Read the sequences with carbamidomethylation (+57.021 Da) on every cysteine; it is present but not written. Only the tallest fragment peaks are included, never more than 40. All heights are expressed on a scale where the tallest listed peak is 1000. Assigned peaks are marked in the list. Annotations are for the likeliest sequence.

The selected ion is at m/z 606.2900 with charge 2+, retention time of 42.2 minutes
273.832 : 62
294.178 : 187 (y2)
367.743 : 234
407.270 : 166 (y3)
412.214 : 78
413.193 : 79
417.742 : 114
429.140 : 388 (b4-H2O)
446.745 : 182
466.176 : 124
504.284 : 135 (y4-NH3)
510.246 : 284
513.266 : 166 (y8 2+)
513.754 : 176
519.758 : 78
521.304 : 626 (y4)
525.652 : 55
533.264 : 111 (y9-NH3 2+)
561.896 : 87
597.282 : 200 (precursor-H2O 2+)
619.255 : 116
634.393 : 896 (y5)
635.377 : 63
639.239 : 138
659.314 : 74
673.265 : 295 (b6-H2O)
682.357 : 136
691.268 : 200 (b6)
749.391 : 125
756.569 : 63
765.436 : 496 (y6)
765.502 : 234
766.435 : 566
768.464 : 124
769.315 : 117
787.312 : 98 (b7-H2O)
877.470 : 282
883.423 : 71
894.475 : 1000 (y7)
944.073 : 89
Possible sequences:
* EGMEMLNIFK [very high, 99%]
PTMs: none | Formula: C53H86N12O16S2 | Mass error: -5.9 ppm | Intensity explained: 57% | Backbone bonds with an ion: 7 of 9 | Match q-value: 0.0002 | Stretches of unproven order: E1-G2, F9-K10

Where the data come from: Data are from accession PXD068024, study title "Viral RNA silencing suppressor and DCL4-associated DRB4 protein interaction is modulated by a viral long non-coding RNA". Derived from Nicotiana benthamiana. Experimental condition: material: leaf; treatment: TurboID-EYFP-p14 (bait); extract: streptavidin enrichment of biotinylated proteins; dose: 200 µM biotin; time: 40 h post-infiltration plus 6 h biotin; method: timsTOF Pro 2, DDA. The peptides come from proteins digested with trypsin.